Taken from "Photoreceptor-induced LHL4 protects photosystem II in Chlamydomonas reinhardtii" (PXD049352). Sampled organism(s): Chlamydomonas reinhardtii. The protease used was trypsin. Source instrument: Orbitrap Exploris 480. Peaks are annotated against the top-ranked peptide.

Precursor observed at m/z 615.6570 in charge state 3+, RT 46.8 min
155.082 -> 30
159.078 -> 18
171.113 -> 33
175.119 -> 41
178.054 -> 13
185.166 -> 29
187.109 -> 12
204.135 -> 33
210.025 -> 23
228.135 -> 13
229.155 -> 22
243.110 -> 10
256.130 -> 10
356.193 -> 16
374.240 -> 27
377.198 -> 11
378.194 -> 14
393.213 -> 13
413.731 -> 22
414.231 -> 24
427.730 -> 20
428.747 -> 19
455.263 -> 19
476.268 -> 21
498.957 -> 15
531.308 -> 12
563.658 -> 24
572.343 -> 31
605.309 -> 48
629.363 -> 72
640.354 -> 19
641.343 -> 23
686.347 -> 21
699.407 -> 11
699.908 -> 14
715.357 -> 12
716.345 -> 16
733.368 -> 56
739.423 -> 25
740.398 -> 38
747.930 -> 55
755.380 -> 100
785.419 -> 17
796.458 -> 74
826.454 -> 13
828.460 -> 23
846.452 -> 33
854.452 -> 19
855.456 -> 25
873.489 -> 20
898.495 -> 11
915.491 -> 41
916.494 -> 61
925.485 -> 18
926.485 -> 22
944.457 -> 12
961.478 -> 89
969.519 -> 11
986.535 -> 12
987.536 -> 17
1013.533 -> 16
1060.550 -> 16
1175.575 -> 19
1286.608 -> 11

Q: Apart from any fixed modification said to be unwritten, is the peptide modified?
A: None to report.

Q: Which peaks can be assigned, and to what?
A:
175.119	y1
377.198	y3
393.213	b7^2+
476.268	y4
605.309	y5
715.357	y6-18
716.345	y6-17
733.368	y6
785.419	b7
846.452	y7
944.457	y8-17
961.478	y8
1060.550	y9
1175.575	y10
1286.608	y11-18

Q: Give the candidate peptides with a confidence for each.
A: NKKVAEDVDLQEVAMR
ID confidence: 99%

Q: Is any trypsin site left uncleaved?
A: Yes: after K2 and K3 (2 in all).

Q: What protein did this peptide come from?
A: AAA+ ATPase domain-containing protein (CHLRE_17g720050v5, A8J6C7), residues 401 to 416.